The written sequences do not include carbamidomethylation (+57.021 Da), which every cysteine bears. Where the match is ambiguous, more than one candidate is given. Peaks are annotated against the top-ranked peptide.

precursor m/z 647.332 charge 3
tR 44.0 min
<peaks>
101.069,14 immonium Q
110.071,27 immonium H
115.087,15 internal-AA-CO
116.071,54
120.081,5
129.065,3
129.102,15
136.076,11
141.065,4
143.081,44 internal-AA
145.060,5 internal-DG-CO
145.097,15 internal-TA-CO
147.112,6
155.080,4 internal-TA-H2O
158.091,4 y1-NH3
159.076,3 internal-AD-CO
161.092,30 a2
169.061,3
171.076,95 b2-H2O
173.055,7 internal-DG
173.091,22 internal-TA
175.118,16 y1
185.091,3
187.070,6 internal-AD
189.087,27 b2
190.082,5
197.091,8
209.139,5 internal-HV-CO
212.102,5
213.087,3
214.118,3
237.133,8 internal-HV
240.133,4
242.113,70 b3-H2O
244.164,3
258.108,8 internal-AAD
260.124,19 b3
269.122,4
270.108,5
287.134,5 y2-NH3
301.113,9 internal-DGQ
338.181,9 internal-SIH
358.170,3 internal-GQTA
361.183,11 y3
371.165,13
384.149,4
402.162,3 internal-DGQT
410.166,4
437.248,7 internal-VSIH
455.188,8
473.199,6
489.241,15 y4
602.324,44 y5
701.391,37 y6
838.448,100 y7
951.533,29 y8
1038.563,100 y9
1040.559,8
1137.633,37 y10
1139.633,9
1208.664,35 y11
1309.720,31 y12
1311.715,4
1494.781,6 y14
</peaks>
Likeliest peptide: STAADGQTAVSIHVLQGER - 99%
Molecular formula: C80H134N26O30
Monoisotopic mass: 1938.9759 Da
Share of listed intensity explained: 82%
Bonds covered: 14 of 18
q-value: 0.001
Measured neutral mass: 1938.974 Da
Cleavage: one end was not made by the enzyme

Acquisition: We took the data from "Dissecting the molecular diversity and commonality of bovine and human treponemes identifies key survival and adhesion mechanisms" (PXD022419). Conditions of this sample: material: cell pellet. The peptides come from proteins digested with trypsin. Mass spectrometer used: Q Exactive.